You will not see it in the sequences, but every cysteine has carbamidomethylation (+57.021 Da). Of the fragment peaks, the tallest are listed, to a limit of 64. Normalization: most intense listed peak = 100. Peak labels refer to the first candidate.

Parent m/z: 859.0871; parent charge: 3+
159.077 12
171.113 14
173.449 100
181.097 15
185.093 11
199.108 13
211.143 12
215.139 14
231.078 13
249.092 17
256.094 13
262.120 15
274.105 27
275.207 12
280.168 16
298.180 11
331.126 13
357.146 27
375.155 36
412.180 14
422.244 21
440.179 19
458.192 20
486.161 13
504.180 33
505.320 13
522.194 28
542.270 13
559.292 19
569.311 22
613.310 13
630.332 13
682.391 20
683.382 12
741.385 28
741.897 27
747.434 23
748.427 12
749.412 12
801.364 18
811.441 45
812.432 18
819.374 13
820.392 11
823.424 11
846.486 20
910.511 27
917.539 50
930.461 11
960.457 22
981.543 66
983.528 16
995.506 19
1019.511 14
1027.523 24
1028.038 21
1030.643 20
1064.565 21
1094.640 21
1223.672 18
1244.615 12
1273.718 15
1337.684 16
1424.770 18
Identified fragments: y2+ = 275.21, y3+ = 422.24, y4+ = 569.31, y5+ = 682.39, y6+ = 811.44, y7+ = 910.51, y8+ = 981.54, y9+ = 1094.64, y10+ = 1223.67, y12+ = 1424.77, y18++ = 1027.52, b2+ = 159.08, b3+ = 274.11, b4+ = 375.16, b5+ = 522.19, y11-CH4SO+ = 1273.72, b3-H2O+ = 256.09, b4-H2O+ = 357.15, b5-CH4SO+ = 458.19, b5-H2O+ = 504.18, int(SNE) = 331.13, int(PTVFN) = 559.29
Suggested sequence: TGDTM(+15.99)PTVFNASNEIAVELFM(+15.99)KK, probability 99%
Molecular formula: C112H179N27O38S2
Error: +1.9 ppm
Matched intensity: 41%
Backbone bonds with an ion: 14 of 22
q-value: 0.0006
From protein: 1-deoxy-D-xylulose 5-phosphate reductoisomerase (dxr, Q8R622)
Location: 316-338
Order not fixed by the main ion series: T1-G2, P6-A11, S12-N13

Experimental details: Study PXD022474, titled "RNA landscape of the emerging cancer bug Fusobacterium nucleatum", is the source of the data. The sample was taken from Fusobacterium nucleatum subsp. nucleatum ATCC 23726. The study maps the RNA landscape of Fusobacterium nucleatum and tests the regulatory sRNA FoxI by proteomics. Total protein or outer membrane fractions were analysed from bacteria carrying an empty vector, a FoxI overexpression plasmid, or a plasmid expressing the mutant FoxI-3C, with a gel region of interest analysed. Sample details: strain: ATCC 23726. Enzyme used for proteolysis: trypsin. Run on Orbitrap Fusion, fragmented with HCD.